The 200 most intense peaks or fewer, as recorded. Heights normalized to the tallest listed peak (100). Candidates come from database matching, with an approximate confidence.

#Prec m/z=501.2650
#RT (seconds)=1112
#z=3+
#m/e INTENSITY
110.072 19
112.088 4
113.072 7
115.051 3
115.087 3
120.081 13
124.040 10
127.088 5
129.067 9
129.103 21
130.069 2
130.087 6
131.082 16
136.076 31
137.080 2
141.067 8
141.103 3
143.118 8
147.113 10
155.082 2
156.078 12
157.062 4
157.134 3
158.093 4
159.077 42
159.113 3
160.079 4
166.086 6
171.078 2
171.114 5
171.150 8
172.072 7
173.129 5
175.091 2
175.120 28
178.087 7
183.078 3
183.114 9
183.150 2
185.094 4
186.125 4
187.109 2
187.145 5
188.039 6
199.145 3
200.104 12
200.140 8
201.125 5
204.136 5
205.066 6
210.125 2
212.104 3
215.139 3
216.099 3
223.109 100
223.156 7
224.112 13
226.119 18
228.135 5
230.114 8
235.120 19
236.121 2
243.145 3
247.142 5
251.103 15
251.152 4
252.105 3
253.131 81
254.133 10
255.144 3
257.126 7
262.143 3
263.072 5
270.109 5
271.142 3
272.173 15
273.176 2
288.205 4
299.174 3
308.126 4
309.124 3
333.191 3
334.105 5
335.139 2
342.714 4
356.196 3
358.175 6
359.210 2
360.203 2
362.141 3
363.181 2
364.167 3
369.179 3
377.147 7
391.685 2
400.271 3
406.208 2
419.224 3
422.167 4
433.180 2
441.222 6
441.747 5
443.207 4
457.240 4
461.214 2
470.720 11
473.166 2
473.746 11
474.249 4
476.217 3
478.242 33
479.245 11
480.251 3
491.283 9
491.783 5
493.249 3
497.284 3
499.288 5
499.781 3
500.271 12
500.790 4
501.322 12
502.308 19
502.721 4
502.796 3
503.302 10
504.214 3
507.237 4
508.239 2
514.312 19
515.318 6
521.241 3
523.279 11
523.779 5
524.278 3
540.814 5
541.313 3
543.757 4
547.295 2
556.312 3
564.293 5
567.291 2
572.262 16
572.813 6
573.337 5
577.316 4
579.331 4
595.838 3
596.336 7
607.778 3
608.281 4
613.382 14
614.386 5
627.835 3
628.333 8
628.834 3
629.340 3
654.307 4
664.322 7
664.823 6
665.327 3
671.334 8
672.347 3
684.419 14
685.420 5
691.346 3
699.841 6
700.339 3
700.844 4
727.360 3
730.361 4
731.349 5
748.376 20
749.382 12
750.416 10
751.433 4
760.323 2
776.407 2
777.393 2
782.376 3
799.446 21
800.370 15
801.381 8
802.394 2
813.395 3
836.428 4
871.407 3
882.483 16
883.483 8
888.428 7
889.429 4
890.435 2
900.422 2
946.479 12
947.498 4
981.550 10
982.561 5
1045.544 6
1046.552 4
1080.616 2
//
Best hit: TGAQVVM[+15.9949]DAVNKPR (99%)
PTMs: oxidation on M7
Chemical formula: C62H108N20O21S
Calculated monoisotopic mass: 1500.7719 Da
Precursor error: +0.9 ppm
Share of listed intensity explained: 29%
Neutral mass: 1500.773 Da
Order not fixed by the main ion series: T1-G2
Fragment ions: y1 at 175.120, y2 at 272.173, y3 at 400.271, y4 at 514.312, y5 at 613.382, y6 at 684.419, y6++ at 342.714, y7 at 799.446, y8 at 946.479, y8++ at 473.746, y9 at 1045.544, y9++ at 523.279, y10++ at 572.813, b2 at 159.077, b3 at 230.114, b4 at 358.175, b5 at 457.240, b6 at 556.312, y1-NH3 at 158.093, y2-NH3 at 255.144, y4-NH3 at 497.284, y8-CH4SO at 882.483, y8-CH4SO++ at 441.747, y9-CH4SO at 981.550, y9-CH4SO++ at 491.283, y10-CH4SO at 1080.616, y10-CH4SO++ at 540.814, y11-H2O++ at 627.835, y11-NH3++ at 628.333, b2-H2O at 141.067, b3-H2O at 212.104, b8-H2O at 800.370, b9-H2O at 871.407, a2 at 131.082, GAQ internal at 257.126, AQV internal at 299.174, GAQV internal at 356.196, VM[+15.9949]D internal at 362.141, VM[+15.9949]DA internal at 433.180, immonium R-NH3 at 112.088, b2 isotope at 160.079, y2 isotope at 273.176, y8++ isotope at 474.249, y9-CH4SO++ isotope at 491.783, y4 isotope at 515.318, y9++ isotope at 523.779, y9++ 2nd isotope at 524.278, y10-CH4SO++ isotope at 541.313, y5 isotope at 614.386, y11-NH3++ isotope at 628.834, y11-NH3++ 2nd isotope at 629.340, y6 isotope at 685.420, y8-CH4SO isotope at 883.483, y9-CH4SO isotope at 982.561, y9 isotope at 1046.552

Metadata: Digestion of the proteins employed trypsin. Fragmentation mode: HCD.